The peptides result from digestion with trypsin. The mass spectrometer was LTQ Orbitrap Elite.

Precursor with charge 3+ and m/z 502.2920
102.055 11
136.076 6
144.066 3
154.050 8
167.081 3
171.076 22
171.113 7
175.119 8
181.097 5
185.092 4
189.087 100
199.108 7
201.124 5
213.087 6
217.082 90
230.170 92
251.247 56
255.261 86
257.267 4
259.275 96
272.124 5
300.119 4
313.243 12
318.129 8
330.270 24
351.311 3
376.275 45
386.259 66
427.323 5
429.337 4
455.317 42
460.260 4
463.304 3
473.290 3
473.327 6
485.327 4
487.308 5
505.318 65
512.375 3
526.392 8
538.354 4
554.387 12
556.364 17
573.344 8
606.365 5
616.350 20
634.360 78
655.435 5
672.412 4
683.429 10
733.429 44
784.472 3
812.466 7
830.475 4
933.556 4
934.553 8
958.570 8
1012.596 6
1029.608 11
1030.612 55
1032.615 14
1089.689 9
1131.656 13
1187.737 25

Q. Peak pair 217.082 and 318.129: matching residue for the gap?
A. Gap of 101.047 observed, consistent with residue mass 101.048 for threonine (T).

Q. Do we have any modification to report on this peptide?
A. Reportable modification: yes; a TMT 6/10/11-plex tag on K5 and a TMT 6/10/11-plex tag on K9.

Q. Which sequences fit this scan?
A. SETPK(+229.16)VEEK(+229.16)
Match confidence: very strong

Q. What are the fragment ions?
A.
376.275  y1
505.318  y2
634.360  y3
733.429  y4
1187.737  y6
217.082  b2
318.129  b3
487.308  y2-H2O
616.350  y3-H2O
300.119  b3-H2O
189.087  a2
538.354  int(TPK(+229.16)-H2O)
554.387  int(PK(+229.16)V)
556.364  int(TPK(+229.16))
655.435  int(TPK(+229.16)V)
683.429  int(PK(+229.16)VE)
812.466  int(PK(+229.16)VEE)
102.055  imm. E
230.170  tag ion

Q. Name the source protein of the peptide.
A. 5'-AMP-activated protein kinase subunit beta-1 (MGAL_10B085667, A0A8B6BQ82), residues 129 to 137.

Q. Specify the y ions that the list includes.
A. y1, y2, y3, y4 and y6.

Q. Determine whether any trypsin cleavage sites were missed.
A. It contains 1, located after K5.